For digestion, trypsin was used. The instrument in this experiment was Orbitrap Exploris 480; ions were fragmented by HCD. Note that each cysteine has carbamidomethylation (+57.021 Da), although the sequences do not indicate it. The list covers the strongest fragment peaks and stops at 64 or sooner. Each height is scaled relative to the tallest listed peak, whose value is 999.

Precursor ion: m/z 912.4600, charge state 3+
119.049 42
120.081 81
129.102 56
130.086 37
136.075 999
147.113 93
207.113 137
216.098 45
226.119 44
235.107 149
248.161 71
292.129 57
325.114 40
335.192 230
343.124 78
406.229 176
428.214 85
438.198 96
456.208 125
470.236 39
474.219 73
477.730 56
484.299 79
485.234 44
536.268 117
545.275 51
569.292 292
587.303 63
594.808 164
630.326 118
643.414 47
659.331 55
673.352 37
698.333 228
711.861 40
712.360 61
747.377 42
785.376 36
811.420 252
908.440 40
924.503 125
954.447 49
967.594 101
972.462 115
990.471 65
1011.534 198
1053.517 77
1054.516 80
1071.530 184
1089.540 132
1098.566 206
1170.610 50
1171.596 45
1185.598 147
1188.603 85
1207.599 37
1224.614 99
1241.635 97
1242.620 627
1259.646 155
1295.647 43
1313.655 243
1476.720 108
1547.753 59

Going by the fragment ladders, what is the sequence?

Neutral mass 2734.358 Da (precursor m/z 912.4600, 3+).

Stepping through the y ions from the C-terminus, beginning from water plus a proton (19.018):
y1 147.113: +128.095 = K
y2 248.161: +101.048 = T
y3 335.192: +87.031 = S
y4 406.229: +71.037 = A
y5 569.292: +163.063 = Y
y6 698.333: +129.041 = E
y7 811.420: +113.087 = L/I
y8 924.503: +113.083 = L/I
y9 1011.534: +87.031 = S
y10 1098.566: +87.032 = S
y11 1185.598: +87.032 = S
y12 1242.620: +57.022 = G
y13 1313.655: +71.035 = A
y14 1476.720: +163.065 = Y
y15 1547.753: +71.033 = A
Final y -> MH+: 1187.61 = a stretch that the mass alone does not identify

We read the b series from the N-terminus, starting from a proton (1.007):
b? 474.219: +473.212 = a stretch that the mass alone does not identify
b? 587.303: +113.084 = L/I
b? 990.471: +403.168 = a stretch that the mass alone does not identify
b? 1089.540: +99.069 = V
b? 1188.603: +99.063 = V
b? 1259.646: +71.043 = A

Together the steps give (473.212 Da)L(403.168 Da)VVAYAGSSSLLEYASTK, with each open stretch written as its mass. I and L are not distinguished.

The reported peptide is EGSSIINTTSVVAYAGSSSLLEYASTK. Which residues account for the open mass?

Gap 473.212 -> EGSSI (473.212)
Gap 403.168 -> NTTS (403.170)
Whole peptide: calculated 2734.355 Da, measured 2734.358.

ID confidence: 0.99
Marked peaks: 129.102 is y1-H2O, 130.086 is y1-NH3, 136.075 is immonium Y, 147.113 is y1, 207.113 is internal AY-CO, 216.098 is internal NT, 235.107 is internal AY, 248.161 is y2, 292.129 is internal YAG, 335.192 is y3, 343.124 is b4-H2O, 406.229 is y4, 456.208 is b5-H2O, 474.219 is b5, 569.292 is y5, 587.303 is b6, 698.333 is y6, 811.420 is y7, 924.503 is y8, 972.462 is b10-H2O, 990.471 is b10, 1011.534 is y9, 1071.530 is b11-H2O, 1089.540 is b11, 1098.566 is y10, 1185.598 is y11, 1188.603 is b12, 1224.614 is y12-H2O, 1241.635 is b13-H2O, 1242.620 is y12, 1259.646 is b13, 1295.647 is y13-H2O, 1313.655 is y13, 1476.720 is y14, 1547.753 is y15